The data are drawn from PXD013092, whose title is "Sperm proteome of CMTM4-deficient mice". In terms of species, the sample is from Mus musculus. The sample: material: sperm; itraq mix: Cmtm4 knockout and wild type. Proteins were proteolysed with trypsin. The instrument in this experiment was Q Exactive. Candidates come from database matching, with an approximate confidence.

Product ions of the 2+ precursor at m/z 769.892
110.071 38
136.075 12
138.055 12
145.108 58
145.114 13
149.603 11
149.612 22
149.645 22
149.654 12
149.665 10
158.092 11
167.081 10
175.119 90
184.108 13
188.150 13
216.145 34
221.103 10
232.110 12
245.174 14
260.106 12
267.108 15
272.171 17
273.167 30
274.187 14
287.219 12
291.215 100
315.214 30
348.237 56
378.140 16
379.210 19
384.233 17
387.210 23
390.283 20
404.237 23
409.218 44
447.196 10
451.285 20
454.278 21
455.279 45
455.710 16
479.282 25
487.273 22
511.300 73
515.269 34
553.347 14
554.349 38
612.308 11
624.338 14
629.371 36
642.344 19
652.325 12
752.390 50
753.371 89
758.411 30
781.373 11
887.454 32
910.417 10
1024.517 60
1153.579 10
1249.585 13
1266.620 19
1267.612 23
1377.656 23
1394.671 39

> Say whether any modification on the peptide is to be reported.
Yes: an iTRAQ 4-plex tag on the N-terminus.

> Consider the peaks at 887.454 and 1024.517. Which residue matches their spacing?
With a residue mass of 137.059, histidine (H) matches the gap of 137.063.

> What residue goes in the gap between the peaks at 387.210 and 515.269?
The gap equals 128.059 and corresponds to glutamine (Q), which has a residue mass of 128.059.

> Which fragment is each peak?
ion	m/z
y1	175.12
y2	274.19
y5	629.37
y6	758.41
y7	887.45
y8	1024.52
y10	1266.62
b1	273.17
b2	387.21
b3	515.27
b4	652.33
b5	781.37
b6	910.42
b6++	455.71
y1-NH3	158.09
y10-NH3	1249.59
b6-NH3++	447.20
a1	245.17
a3	487.27
a5	753.37
H immonium	110.07
tag ion	145.11

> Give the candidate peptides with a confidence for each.
(+144.10)-QNQHEELQNVR
Conf.: 99%

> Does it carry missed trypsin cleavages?
Missed cleavages: none.

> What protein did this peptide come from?
Atlastin-2 (Atl2, Q6PA06), residues 271 to 281.

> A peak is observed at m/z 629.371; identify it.
The annotation at m/z 629.371 is y5, which stands for the last 5 residues (LQNVR), charge 1+.

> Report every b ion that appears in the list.
b1, b2, b3, b4, b5 and b6.